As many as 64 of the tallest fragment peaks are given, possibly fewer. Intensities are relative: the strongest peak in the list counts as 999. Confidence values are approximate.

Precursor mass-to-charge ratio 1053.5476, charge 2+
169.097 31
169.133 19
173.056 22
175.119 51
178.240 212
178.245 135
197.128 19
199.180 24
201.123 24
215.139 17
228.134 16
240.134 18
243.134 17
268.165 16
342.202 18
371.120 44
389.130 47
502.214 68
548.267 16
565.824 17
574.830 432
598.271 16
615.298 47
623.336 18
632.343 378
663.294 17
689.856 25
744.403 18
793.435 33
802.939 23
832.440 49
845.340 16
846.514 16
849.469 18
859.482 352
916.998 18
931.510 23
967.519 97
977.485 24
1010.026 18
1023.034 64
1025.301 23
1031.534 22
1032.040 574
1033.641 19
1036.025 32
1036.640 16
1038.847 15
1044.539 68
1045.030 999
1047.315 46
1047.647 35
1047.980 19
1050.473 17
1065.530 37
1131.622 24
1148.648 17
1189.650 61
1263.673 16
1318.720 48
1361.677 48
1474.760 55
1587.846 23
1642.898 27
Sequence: [Carbamyl]-ETDLLLDDSLVSIFGNRR
Estimated probability: 85%
Could also be: anything else [15%]
Modifications: carbamylation on the N-terminus; Monoisotopic mass: 2105.0753 Da; Precursor error: +2.5 ppm; Bonds covered: 10 of 17; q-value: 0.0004; Taxon: Homo sapiens; Precursor neutral mass: 2105.081 Da; Order taken from the database: S9-V11, S12-R17
Peak annotations: 173.06 b1; 175.12 y1; 201.12 int SL; 342.20 int DLL; 371.12 b3-H2O; 389.13 b3; 502.21 b4; 565.82 y10-H2O^2; 574.83 y10^2; 615.30 b5; 623.34 y11-H2O^2; 632.34 y11^2; 689.86 y12^2; 802.94 y14^2; 832.44 y7-NH3; 849.47 y7; 859.48 y15^2; 917.00 y16^2; 931.51 y8-NH3; 967.52 y17^2; 1044.54 p-H2O^2; 1045.03 p-NH3^2; 1131.62 y10-NH3; 1148.65 y10; 1263.67 y11; 1361.68 y12-NH3; 1474.76 y13-NH3; 1587.85 y14-NH3

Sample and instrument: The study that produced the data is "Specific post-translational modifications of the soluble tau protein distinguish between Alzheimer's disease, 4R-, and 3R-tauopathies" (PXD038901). The sample analysed here came from Homo sapiens. Recorded for this sample: material: post mortem brain cortex. Digest: trypsin. Precursors were fragmented using HCD; instrument: Orbitrap Fusion Lumos.